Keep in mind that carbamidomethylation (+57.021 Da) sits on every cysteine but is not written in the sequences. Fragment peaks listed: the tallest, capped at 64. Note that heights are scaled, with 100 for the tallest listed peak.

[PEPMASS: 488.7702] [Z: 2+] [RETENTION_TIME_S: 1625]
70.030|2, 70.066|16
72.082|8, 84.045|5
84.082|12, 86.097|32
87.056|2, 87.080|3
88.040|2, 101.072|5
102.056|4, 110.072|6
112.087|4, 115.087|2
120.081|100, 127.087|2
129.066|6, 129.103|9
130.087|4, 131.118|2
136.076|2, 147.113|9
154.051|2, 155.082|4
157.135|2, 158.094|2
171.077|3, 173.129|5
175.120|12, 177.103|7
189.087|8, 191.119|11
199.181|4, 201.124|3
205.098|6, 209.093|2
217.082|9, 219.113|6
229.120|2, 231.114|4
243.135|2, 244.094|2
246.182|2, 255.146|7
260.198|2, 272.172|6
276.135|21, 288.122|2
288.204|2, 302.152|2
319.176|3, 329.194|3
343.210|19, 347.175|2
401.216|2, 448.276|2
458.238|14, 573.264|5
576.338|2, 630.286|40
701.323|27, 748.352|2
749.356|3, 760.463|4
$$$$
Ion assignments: 147.11 is y1 +K, 448.28 is y4 +VTT, 576.34 is y5 +Q, 760.46 is y7 +AI, 217.08 is b2 +SE, 288.12 is b3 +A, 129.10 is y1-18, 130.09 is y1-17, 189.09 is a2, 72.08 is Imm-V, 84.05 is Imm-E-18, 84.08 is Imm-K-17, 86.10 is Imm-L/I, 101.07 is Imm-Q, 102.06 is Imm-E
Interpretation: SEAIQVTTK, 99%
Formula: C41H73N11O16
Bond coverage: 5 of 8
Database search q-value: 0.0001
Protein: Dihydroxyacetone phosphate acyltransferase (GNPAT, O15228)
Protein positions: 546-554
Species: Homo sapiens
Precursor neutral mass: 975.526 Da
Stretches of unproven order: S1-E2, V6-T8

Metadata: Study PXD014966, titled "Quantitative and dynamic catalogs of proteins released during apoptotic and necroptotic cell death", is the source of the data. Sample: Homo sapiens. Urea denaturation and sonication, DTT reduction, iodoacetamide alkylation, LysC/trypsin overnight digestion, C18 StageTip cleanup; label-free LC-MS/MS on Orbitrap instruments. Proteins were cut into peptides with trypsin. The spectra were recorded with HCD fragmentation.